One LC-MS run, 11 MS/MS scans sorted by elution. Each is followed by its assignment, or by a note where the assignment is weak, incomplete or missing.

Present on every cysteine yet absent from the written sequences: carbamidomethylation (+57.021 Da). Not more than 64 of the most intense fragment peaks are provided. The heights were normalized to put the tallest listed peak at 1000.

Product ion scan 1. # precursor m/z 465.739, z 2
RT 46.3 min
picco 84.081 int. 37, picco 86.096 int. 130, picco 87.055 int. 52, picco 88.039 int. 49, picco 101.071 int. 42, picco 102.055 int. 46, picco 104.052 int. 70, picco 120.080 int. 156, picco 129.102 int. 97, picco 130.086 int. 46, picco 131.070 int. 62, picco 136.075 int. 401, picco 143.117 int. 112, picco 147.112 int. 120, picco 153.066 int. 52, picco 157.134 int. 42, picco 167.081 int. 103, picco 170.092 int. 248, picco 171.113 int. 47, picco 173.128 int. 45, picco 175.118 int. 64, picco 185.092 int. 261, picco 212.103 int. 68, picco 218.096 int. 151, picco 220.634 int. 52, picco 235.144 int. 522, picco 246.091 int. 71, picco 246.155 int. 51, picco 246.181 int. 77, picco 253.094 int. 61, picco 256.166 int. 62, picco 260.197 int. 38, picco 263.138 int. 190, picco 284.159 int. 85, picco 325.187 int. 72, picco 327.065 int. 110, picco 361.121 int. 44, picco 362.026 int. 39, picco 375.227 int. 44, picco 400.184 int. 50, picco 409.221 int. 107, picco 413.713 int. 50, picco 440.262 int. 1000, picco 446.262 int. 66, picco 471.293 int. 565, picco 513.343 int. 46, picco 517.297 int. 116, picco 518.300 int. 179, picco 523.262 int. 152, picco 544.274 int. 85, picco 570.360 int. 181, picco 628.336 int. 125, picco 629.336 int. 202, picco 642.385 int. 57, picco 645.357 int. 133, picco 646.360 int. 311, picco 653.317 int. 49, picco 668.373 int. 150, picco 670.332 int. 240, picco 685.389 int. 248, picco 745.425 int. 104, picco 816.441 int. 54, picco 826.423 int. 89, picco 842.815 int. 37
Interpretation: NMDVPNIK
Match confidence: 99%
Modifications: none | Calculated mass: 929.4641 Da | Explained intensity: 23% | Cleavages seen: 5 of 7 | Observed mass: 929.463 Da
Peak identities: imm. K-NH3 (84.081) | imm. L/I (86.096) | a1+ (87.055) | imm. D (88.039) | imm. M (104.052) | y1-H2O+ (129.102) | y1-NH3+ (130.086) | y1+ (147.112) | a2+ (218.096) | b2+ (246.091) | y2+ (260.197) | internal-PNI (325.187) | b3+ (361.121) | y4+ (471.293) | y5+ (570.360) | y6+ (685.389)

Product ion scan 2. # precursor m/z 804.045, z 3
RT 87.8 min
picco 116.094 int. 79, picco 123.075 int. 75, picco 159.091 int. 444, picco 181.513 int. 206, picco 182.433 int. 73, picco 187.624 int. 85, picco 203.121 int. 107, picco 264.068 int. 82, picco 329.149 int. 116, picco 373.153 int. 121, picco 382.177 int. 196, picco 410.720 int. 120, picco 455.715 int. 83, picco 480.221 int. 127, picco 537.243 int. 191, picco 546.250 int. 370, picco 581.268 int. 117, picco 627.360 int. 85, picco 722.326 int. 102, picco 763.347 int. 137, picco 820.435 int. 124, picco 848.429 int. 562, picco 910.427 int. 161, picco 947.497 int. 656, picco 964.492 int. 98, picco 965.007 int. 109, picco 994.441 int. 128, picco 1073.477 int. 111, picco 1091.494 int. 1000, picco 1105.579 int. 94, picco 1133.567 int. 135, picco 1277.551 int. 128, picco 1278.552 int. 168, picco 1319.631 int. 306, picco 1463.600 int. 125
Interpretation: VDHQTGPIVWGEPGTNGQHAFY
Match confidence: 90%
Modifications: none | Calculated mass: 2409.1138 Da | Explained intensity: 76% | Cleavages seen: 10 of 21 | Organism: Homo sapiens | Observed mass: 2409.113 Da
Peak identities: imm. W (159.091) | y2+ (329.149) | internal-WGE (373.153) | y3-H2O+ (382.177) | b4+ (480.221) | y4+ (537.243) | y10++ (546.250) | b5+ (581.268) | y6+ (722.326) | a8+ (820.435) | b8+ (848.429) | b9+ (947.497) | y9+ (994.441) | y10-H2O+ (1073.477) | y10+ (1091.494) | a10+ (1105.579) | b10+ (1133.567) | y12+ (1277.551) | y12+ isotope (1278.552) | b12+ (1319.631)

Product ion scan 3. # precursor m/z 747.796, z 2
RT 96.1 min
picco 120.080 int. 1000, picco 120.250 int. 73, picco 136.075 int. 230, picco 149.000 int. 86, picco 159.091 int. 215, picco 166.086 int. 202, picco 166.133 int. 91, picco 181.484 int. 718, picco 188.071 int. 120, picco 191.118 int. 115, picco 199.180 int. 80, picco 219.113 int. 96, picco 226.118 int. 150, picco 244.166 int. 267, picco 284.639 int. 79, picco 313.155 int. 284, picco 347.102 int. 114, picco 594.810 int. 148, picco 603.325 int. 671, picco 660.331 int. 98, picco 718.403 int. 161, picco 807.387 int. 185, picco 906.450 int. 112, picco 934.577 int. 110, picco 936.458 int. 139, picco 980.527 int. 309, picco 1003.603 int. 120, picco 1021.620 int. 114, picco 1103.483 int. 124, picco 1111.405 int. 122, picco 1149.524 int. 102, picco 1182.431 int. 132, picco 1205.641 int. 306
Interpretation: YGETANECGEAFF
Match confidence: 75%
Observed mass: 1493.577 Da
Peak identities: imm. F (120.080) | imm. Y (136.075) | y1+ (166.086) | y2+ (313.155) | internal-ECG (347.102) | b10+ (1111.405) | b11+ (1182.431)

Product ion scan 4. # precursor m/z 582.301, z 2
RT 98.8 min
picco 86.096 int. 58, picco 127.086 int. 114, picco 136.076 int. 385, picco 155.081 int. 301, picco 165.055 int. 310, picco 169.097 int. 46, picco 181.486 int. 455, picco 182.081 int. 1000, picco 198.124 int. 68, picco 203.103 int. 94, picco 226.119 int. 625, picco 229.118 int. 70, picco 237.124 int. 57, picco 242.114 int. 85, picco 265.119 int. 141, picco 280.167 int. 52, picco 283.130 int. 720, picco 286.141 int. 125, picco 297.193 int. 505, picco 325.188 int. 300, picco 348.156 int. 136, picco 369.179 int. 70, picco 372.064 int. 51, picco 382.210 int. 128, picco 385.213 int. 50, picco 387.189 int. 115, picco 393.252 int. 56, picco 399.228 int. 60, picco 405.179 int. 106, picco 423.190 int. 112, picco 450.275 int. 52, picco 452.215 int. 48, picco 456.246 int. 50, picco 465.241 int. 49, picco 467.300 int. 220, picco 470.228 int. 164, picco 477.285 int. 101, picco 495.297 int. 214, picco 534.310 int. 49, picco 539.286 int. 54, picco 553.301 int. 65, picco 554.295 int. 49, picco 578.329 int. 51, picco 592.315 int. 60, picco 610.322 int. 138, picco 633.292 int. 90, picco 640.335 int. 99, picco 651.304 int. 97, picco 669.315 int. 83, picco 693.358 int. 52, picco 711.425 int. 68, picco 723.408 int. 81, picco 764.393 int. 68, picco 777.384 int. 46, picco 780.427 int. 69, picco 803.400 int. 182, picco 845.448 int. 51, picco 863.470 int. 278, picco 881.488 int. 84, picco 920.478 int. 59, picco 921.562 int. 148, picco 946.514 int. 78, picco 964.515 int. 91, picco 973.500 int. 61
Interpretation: GPAVGIDLGTTY
Match confidence: 99%
Modifications: none | Calculated mass: 1162.5870 Da | Explained intensity: 70% | Cleavages seen: 10 of 11 | Organism: Homo sapiens | Observed mass: 1162.587 Da
Peak identities: imm. L/I (86.096) | a2+ (127.086) | imm. Y (136.076) | b2+ (155.081) | internal-PA (169.097) | y1+ (182.081) | a3+ (198.124) | internal-TT (203.103) | b3+ (226.119) | internal-ID (229.118) | y2-H2O+ (265.119) | y2+ (283.130) | internal-GID (286.141) | a4+ (297.193) | b4+ (325.188) | b5+ (382.210) | internal-VGID (385.213) | internal-DLGT (387.189) | internal-GIDL (399.228) | y4-H2O+ (423.190) | a6+ (467.300) | b6-H2O+ (477.285) | b6+ (495.297) | internal-PAVGID (553.301) | b7-H2O+ (592.315) | b7+ (610.322) | y6-H2O+ (651.304) | y6+ (669.315) | b8+ (723.408) | y7-H2O+ (764.393) | b9+ (780.427) | b10-H2O+ (863.470) | b10+ (881.488) | y9-H2O+ (920.478) | b11-H2O+ (964.515)

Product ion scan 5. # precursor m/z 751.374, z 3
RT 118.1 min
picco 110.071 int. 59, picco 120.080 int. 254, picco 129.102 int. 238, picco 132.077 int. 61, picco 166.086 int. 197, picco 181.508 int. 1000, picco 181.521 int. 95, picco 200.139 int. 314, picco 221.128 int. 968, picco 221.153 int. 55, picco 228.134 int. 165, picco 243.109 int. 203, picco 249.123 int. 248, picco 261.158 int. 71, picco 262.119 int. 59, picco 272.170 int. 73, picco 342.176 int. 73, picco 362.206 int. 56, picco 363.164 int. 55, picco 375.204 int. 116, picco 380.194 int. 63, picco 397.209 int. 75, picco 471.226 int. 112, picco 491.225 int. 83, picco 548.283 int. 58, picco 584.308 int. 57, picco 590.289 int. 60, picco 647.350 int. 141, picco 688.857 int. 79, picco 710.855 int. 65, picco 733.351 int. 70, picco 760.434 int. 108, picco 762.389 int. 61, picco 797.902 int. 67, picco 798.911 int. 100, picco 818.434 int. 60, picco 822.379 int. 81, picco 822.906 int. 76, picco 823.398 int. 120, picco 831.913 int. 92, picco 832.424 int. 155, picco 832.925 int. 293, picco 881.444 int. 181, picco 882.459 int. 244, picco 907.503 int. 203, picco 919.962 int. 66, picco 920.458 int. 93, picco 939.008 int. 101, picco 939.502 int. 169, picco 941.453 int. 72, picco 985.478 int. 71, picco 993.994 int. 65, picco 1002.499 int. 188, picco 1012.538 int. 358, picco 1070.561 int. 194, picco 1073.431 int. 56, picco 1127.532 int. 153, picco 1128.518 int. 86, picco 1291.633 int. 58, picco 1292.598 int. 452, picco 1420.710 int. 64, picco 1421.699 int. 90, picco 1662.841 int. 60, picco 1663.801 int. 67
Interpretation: TFNQVEIKPEMIGHYLGEF
Match confidence: 90%
Modifications: none | Calculated mass: 2251.0983 Da | Explained intensity: 39% | Cleavages seen: 8 of 18 | Organism: Homo sapiens | Observed mass: 2251.100 Da
Peak identities: imm. H (110.071) | imm. F (120.080) | y1+ (166.086) | a2+ (221.128) | b2+ (249.123) | internal-NQV (342.176) | b3+ (363.164) | internal-PEMI (471.226) | b4+ (491.225) | b5+ (590.289) | y12++ (710.855) | y7+ (822.379) | y14-H2O++ (822.906) | y14-NH3++ (823.398) | y14++ (831.913) | b7+ (832.424) | y15++ (881.444) | y17-NH3++ (993.994) | y17++ (1002.499) | y11+ (1292.598) | y12+ (1420.710) | y14+ (1662.841)

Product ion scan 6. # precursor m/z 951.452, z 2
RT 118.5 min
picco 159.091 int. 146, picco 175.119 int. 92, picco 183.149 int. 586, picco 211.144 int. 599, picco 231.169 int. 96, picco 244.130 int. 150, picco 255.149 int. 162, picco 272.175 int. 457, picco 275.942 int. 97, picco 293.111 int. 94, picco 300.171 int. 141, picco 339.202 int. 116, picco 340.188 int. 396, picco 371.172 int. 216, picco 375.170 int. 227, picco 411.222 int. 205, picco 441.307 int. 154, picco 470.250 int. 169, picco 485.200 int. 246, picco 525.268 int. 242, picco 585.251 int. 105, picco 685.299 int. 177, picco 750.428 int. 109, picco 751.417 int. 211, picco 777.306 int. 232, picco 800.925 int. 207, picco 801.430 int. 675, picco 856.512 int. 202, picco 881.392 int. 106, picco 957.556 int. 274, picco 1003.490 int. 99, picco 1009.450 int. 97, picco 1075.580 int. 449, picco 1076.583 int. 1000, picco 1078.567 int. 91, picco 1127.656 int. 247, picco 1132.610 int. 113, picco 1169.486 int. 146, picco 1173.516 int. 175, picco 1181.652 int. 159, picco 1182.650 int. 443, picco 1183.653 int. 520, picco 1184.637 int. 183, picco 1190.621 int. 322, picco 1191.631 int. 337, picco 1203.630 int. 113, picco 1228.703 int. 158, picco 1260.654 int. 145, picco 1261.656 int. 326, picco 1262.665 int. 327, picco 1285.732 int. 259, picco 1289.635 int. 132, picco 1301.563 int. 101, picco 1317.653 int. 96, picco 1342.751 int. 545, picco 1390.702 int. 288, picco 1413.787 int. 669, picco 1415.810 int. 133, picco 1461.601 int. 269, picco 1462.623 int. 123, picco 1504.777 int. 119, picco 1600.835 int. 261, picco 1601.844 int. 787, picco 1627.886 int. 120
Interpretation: YEPDSANPDALQCPIVL
Match confidence: 75%
Observed mass: 1900.889 Da
Peak identities: y2+ (231.169) | b2+ (293.111) | y4+ (441.307) | b7+ (777.306) | b11+ (1173.516) | b12+ (1301.563) | b13+ (1461.601)

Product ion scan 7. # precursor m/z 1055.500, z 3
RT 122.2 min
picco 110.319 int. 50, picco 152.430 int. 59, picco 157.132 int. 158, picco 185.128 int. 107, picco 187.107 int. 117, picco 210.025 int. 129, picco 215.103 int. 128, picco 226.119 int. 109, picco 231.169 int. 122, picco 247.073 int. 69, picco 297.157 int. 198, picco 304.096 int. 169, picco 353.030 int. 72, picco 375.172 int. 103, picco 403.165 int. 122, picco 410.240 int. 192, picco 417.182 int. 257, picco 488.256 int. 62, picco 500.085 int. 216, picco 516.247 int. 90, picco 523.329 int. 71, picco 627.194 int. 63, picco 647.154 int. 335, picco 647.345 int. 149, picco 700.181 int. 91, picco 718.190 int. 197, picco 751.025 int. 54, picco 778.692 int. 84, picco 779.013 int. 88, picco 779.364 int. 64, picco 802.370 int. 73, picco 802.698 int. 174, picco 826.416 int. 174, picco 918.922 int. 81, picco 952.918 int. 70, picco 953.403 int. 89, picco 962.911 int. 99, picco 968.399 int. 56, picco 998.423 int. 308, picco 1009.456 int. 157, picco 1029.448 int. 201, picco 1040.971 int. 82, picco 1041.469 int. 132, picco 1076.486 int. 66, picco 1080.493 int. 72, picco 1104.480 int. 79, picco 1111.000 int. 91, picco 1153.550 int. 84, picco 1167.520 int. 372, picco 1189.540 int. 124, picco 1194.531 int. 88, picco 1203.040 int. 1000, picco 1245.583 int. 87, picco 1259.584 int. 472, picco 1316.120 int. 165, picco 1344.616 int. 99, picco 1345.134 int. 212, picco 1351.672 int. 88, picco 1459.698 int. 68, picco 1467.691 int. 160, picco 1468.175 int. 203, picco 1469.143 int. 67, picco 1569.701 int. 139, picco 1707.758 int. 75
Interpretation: AIVDCGFEHPSEVQHECIPQAILGMDVL
Match confidence: 90%
Modifications: only the fixed ones | Calculated mass: 3163.4777 Da | Explained intensity: 48% | Cleavages seen: 10 of 27 | Observed mass: 3163.478 Da
Peak identities: a2+ (157.132) | b2+ (185.128) | y2+ (231.169) | internal-PQA (297.157) | internal-GMD (304.096) | internal-ECI (403.165) | internal-IPQA (410.240) | internal-LGMD (417.182) | y5-H2O+ (516.247) | y6+ (647.345) | b17++ (998.423) | b9+ (1029.448) | b20++ (1167.520) | b21-NH3++ (1194.531) | b21++ (1203.040) | b22++ (1259.584) | b23++ (1316.120) | b24++ (1344.616) | b14+ (1569.701)

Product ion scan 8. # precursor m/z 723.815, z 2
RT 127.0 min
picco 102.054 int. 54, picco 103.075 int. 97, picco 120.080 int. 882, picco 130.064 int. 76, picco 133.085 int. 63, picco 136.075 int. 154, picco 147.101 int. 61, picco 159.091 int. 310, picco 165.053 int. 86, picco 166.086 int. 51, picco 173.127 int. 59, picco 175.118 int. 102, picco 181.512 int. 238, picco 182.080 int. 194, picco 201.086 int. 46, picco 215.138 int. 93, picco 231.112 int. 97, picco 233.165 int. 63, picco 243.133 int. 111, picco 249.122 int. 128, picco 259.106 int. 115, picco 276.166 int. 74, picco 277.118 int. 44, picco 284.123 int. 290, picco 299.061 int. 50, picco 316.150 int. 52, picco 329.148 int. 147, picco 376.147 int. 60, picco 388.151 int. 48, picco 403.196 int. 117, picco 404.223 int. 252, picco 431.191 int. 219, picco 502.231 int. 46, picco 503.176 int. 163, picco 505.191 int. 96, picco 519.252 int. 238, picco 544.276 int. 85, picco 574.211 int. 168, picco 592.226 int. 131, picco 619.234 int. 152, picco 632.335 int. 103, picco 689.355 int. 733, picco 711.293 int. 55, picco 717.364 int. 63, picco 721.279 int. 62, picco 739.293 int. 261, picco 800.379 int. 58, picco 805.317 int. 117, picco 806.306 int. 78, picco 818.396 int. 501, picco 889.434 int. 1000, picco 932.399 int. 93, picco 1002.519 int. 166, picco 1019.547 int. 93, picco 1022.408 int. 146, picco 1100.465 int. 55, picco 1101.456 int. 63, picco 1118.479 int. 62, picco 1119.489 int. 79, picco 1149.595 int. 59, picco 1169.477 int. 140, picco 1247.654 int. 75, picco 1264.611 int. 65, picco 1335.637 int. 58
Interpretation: ELAPYDENWFY
Match confidence: 70%
Observed mass: 1445.615 Da
Peak identities: a1+ (102.054) | imm. F (120.080) | imm. Y (136.075) | imm. W (159.091) | y1+ (182.080) | a2+ (215.138) | b2+ (243.133) | y2+ (329.148) | internal-PYD (376.147) | internal-PYDE (505.191) | internal-PYDEN (619.234) | internal-PYDENW (805.317) | b8+ (932.399) | b9-H2O+ (1100.465) | b9-NH3+ (1101.456) | b9+ (1118.479) | b9+ isotope (1119.489)

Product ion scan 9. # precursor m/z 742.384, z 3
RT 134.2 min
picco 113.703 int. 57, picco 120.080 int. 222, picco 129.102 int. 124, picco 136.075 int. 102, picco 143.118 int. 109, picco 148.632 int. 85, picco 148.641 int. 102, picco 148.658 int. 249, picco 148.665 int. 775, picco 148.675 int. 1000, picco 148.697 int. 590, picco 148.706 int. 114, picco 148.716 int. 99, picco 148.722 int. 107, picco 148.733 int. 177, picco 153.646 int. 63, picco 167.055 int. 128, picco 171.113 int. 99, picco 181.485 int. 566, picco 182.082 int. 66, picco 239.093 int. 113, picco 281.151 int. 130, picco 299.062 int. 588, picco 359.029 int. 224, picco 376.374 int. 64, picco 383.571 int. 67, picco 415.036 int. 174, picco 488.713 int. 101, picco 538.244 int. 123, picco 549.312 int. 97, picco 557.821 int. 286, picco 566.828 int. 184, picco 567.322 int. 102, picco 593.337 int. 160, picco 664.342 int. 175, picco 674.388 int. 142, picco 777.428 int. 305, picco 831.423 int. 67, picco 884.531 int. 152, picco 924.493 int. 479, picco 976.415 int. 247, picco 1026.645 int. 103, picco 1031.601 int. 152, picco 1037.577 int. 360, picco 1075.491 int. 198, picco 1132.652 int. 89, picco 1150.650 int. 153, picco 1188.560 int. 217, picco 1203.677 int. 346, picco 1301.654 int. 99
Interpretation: FRDQEGQDVLLFIDNIFR
Match confidence: 90%
Modifications: none | Calculated mass: 2224.1277 Da | Explained intensity: 31% | Cleavages seen: 7 of 17 | Organism: Homo sapiens | Observed mass: 2224.130 Da
Peak identities: imm. F (120.080) | b8++ (488.713) | b9++ (538.244) | y4+ (549.312) | y9-H2O++ (566.828) | y9-NH3++ (567.322) | y5+ (664.342) | y6+ (777.428) | y14-NH3++ (831.423) | y7+ (924.493) | b8+ (976.415) | y8+ (1037.577) | b9+ (1075.491) | y9-H2O+ (1132.652) | y9+ (1150.650) | b10+ (1188.560) | b11+ (1301.654)

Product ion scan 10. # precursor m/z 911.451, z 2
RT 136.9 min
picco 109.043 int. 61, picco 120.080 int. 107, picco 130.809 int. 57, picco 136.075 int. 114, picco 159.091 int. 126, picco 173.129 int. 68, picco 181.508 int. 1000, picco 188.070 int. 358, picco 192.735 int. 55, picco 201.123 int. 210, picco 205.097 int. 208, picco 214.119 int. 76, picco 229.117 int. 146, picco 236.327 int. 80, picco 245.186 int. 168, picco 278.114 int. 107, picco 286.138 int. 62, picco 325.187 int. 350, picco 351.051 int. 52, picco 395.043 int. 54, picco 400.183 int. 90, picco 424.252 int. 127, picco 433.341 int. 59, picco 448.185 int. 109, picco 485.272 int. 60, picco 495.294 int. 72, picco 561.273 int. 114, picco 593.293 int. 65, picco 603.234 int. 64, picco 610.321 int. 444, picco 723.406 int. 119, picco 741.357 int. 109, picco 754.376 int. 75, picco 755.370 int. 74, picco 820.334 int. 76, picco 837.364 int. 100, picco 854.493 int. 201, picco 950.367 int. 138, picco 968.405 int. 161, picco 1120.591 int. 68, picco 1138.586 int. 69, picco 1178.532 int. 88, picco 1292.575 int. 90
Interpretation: YNTSIEEMPLNVADLI
Match confidence: 90%
Modifications: none | Calculated mass: 1820.8866 Da | Explained intensity: 41% | Cleavages seen: 6 of 15 | Organism: Homo sapiens | Observed mass: 1820.887 Da
Peak identities: imm. Y (136.075) | y2+ (245.186) | b2+ (278.114) | internal-VAD (286.138) | internal-PLN (325.187) | internal-NVAD (400.183) | internal-PLNV (424.252) | b4-H2O+ (448.185) | internal-PLNVA (495.294) | b5-H2O+ (561.273) | internal-PLNVAD (610.321) | b7-NH3+ (820.334) | b7+ (837.364) | y8+ (854.493) | b8+ (968.405) | b10+ (1178.532) | b11+ (1292.575)

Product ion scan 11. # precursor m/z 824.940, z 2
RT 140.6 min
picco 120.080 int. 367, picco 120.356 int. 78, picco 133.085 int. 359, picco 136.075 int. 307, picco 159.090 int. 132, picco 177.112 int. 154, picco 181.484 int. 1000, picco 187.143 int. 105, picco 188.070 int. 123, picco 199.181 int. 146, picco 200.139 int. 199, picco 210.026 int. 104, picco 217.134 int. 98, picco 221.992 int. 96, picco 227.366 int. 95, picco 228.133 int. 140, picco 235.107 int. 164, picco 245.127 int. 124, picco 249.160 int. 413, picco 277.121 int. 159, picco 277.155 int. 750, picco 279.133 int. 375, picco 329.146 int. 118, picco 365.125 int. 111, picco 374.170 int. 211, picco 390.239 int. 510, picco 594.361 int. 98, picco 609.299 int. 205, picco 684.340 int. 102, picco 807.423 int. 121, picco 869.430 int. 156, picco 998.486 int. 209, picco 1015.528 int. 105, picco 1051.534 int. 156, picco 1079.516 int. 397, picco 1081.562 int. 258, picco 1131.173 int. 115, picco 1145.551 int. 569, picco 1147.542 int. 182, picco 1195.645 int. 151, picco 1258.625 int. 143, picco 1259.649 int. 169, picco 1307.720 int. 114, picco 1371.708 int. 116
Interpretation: LYLIFEFLSM[Oxidation]DLK with an M+1 precursor
Match confidence: 99%
Modifications: oxidation on M10 | Calculated mass: 1646.8630 Da | Explained intensity: 42% | Cleavages seen: 6 of 12 | Organism: Homo sapiens | Observed mass: 1647.865 Da (M+1 peak)
Peak identities: imm. F (120.080) | imm. Y (136.075) | a2+ (249.160) | b2+ (277.155) | b3+ (390.239) | y5+ (609.299) | y7+ (869.430) | y8+ (998.486) | y9-CH4SO+ (1081.562) | y9+ (1145.551) | y10+ (1258.625) | y11-CH4SO+ (1307.720) | y11+ (1371.708)

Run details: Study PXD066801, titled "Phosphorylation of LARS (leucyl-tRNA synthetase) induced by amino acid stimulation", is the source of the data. Sample organism: Homo sapiens. The study asks which post-translational modifications leucyl-tRNA synthetase (LARS) acquires when cells are stimulated with amino acids, linked to its lysosomal, mTORC1-activating role. FLAG-tagged LARS expressed in HEK293T cells was affinity-purified after 24 h amino acid starvation or after 1 h amino acid restimulation, and the LARS gel band was analysed for phosphorylation. Experimental condition: strain: HEK293T; material: cells; genotype: overexpression of FLAG-tagged LARS; extract: anti-FLAG affinity purification, in-gel digest of LARS band. Protease: trypsin. Acquisition instrument: Orbitrap Eclipse.